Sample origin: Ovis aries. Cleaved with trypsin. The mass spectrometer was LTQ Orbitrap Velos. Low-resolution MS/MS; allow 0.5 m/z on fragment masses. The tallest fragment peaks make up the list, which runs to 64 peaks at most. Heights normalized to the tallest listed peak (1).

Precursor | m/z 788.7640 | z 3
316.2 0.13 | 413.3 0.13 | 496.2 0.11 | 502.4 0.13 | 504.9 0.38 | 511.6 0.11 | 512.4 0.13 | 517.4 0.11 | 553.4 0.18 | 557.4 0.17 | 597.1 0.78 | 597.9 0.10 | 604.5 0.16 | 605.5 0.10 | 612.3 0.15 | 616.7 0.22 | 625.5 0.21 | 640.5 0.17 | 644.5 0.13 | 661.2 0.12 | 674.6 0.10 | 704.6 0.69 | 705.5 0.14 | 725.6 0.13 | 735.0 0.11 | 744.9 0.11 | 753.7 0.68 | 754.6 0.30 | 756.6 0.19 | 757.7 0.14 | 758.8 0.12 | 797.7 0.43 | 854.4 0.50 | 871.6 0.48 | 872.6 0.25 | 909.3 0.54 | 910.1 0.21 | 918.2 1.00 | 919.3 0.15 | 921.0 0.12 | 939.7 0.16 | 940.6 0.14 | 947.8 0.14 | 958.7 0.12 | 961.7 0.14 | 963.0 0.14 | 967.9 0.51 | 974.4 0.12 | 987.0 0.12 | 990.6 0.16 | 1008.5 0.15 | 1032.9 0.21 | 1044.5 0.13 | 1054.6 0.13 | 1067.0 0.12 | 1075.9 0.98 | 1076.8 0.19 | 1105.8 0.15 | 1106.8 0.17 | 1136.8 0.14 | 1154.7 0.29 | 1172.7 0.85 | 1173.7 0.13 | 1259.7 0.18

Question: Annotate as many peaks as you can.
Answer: y6 = 604.5; y9 +PAV = 871.6; y10 +H = 1008.5; y10 2+ = 504.9; y11 +P = 1105.8; y11 2+ = 553.4; y12 2+ +S = 597.1; y13 2+ +G = 625.5; y14 2+ +A = 661.2; y15 2+ +S = 704.6; y17 2+ +SV = 797.7; y18 2+ +L = 854.4; y19 2+ +Q = 918.2; y20 2+ +V = 967.9; y22 2+ +SE = 1075.9; b10 = 1044.5; b12 +AG = 1172.7; b13 +S = 1259.7; y8-H2O = 756.6; y10-H2O = 990.6; b4-H2O = 413.3; b5-H2O = 512.4; b6-H2O = 640.5; b12-H2O = 1154.7; b19 2+ or y19-H2O 2+ = 909.3; y9 M+1 = 872.6; b12 M+1 = 1173.7

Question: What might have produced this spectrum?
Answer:
#1 TISEVQLSVSAGSPHPAVGSLTVK (99%)

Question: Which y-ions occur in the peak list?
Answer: y6, y9, y10, y11, y12, y13, y14, y15, y17, y18, y19, y20 and y22.